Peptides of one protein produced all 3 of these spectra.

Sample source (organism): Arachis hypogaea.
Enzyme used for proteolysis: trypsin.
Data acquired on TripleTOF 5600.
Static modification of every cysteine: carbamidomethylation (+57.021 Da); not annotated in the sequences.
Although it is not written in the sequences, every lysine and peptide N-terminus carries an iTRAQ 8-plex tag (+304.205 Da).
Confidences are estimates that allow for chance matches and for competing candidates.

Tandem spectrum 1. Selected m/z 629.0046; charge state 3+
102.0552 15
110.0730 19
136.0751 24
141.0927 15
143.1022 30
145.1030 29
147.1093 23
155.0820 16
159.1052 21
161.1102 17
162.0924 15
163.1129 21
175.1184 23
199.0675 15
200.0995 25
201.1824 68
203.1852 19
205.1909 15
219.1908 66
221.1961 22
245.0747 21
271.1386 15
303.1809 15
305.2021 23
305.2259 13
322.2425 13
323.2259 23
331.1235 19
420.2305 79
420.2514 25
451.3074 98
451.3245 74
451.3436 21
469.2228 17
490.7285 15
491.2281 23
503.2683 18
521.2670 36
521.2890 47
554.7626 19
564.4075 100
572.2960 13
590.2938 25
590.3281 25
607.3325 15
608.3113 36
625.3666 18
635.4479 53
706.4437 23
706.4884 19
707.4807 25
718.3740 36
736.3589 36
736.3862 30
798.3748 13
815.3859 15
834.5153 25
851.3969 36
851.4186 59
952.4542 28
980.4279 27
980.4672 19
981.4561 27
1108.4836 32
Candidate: DTSQDEAGAAAIK 0.99
Fragment ions: 102.0552 immonium E, 420.2514 b1, 451.3245 y1, 503.2683 b2-18, 521.2890 b2, 564.4075 y2, 608.3113 b3, 635.4479 y3, 706.4884 y4, 718.3740 b4-18, 736.3862 b4, 851.3969 b5, 980.4279 b6

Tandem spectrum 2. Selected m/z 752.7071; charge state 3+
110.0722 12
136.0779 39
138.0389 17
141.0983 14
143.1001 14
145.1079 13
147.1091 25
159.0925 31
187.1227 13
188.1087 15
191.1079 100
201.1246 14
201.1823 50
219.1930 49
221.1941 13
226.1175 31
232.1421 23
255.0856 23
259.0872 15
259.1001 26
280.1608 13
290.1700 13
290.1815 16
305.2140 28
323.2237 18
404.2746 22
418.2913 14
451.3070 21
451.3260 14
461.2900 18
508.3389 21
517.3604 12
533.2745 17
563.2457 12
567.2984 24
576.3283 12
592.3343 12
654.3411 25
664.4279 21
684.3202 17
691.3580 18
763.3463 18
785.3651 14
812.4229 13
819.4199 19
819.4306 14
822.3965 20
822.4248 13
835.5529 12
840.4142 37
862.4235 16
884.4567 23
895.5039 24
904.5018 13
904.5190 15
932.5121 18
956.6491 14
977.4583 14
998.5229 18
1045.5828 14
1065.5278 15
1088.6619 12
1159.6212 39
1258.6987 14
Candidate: FDSWPQITDVTVSEDGR 0.99
Fragment ions: 159.0925 immonium W, 232.1421 y2, 305.2140 intact tag, 563.2457 y5, 567.2984 b2, 654.3411 b3, 763.3463 y7, 812.4229 a4, 822.3965 b4-18, 840.4142 b4, 862.4235 y8, 977.4583 y9, 1065.5278 b6

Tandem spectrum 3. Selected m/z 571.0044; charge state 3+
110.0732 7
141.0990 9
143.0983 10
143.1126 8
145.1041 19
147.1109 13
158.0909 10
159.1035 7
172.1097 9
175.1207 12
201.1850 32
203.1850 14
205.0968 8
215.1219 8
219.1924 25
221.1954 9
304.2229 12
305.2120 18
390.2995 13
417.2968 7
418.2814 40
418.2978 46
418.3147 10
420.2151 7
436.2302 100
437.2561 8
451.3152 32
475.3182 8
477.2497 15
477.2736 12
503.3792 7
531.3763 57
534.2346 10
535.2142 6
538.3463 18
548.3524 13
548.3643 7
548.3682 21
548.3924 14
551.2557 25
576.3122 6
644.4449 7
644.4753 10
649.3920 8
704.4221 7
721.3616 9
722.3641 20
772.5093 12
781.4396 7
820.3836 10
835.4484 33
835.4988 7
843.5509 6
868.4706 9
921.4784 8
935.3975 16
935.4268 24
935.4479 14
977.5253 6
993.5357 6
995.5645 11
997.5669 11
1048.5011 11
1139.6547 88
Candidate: ILLQASDQSK 0.99
Fragment ions: 305.2120 intact tag, 390.2995 a1, 418.2978 b1, 451.3152 y1, 503.3792 a2, 531.3763 b2, 538.3463 y2, 644.4753 b3, 649.3920 y3-17, 772.5093 b4, 781.4396 y4, 843.5509 b5, 868.4706 y5, 921.4784 y6-18

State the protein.
HP domain-containing protein (Ahy_A04g020442, A0A445DHP5).

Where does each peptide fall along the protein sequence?
DTSQDEAGAAAIK (71-83), FDSWPQITDVTVSEDGR (337-353), ILLQASDQSK (401-410).

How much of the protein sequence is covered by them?
Residue count: 40 covered of 975 total (4%).